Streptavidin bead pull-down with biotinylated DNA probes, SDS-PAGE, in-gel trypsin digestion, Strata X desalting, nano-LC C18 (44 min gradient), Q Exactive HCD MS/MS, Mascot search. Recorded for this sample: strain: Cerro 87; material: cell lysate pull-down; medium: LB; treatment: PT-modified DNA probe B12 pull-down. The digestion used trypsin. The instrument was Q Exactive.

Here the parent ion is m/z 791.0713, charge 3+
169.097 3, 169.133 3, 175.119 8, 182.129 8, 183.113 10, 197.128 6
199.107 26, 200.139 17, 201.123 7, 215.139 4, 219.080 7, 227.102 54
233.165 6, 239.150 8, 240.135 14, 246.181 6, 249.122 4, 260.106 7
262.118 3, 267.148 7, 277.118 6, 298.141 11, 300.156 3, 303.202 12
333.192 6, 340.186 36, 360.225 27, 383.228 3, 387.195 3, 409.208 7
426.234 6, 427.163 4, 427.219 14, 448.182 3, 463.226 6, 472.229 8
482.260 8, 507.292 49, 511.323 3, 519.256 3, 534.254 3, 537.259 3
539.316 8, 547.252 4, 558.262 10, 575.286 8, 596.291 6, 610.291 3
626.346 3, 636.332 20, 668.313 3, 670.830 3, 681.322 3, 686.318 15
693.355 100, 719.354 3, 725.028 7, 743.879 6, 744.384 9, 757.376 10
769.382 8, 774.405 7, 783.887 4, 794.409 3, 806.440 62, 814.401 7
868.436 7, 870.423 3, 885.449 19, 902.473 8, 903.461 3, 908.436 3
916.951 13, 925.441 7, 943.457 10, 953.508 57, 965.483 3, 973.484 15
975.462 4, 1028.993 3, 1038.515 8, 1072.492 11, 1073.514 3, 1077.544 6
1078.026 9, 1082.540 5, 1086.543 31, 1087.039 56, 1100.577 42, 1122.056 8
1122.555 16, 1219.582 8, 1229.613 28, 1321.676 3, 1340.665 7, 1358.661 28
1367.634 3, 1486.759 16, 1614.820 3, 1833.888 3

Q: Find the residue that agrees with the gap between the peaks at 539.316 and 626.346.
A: The residue matching the gap of 87.030 is serine (S), residue mass 87.032.

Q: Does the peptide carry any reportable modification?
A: No reportable modification.

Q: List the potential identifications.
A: KAPELSMQKEEFFLGEFGGVK
Conf.: firm
Alternative assignments: none close

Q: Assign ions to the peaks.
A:
169.097,int(AP)
182.129,b2-H2O+
183.113,b2-NH3+
199.107,int(PE-CO)
200.139,b2+
201.123,int(LS)
219.080,int(SM)
227.102,int(PE)
246.181,y2+
249.122,int(EF-CO)
260.106,int(MQ)
262.118,int(FGG)
277.118,int(EF)
298.141,int(APE)
300.156,int(LGE)
303.202,y3+
340.186,int(PEL)
360.225,y4+
409.208,b4-NH3+
426.234,b4+
427.219,int(PELS)
507.292,y5+
511.323,a5+
534.254,int(KEEF)
539.316,b5+
558.262,int(PELSM)
626.346,b6+
636.332,y6+
670.830,y12-H2O++
686.318,int(PELSMQ)
693.355,y7+
743.879,y13++
744.384,y13++ M+1
806.440,y8+
868.436,b15++
885.449,b8+
908.436,y16-NH3++
916.951,y16++
953.508,y9+
973.484,y17++
1028.993,y18-H2O++
1077.544,y19-H2O++
1078.026,y19-NH3++
1086.543,y19++
1087.039,y19++ M+1
1100.577,y10+
1122.056,y20++
1122.555,y20++ M+1
1229.613,y11+
1340.665,y12-H2O+
1358.661,y12+
1486.759,y13+
1614.820,y14+

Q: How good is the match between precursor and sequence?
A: The calculated m/z is 791.0716, so the error is -0.4 ppm.

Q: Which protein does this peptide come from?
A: DNA phosphorothioation-dependent restriction protein DptF (dptF, E2D683), residues 417 to 437.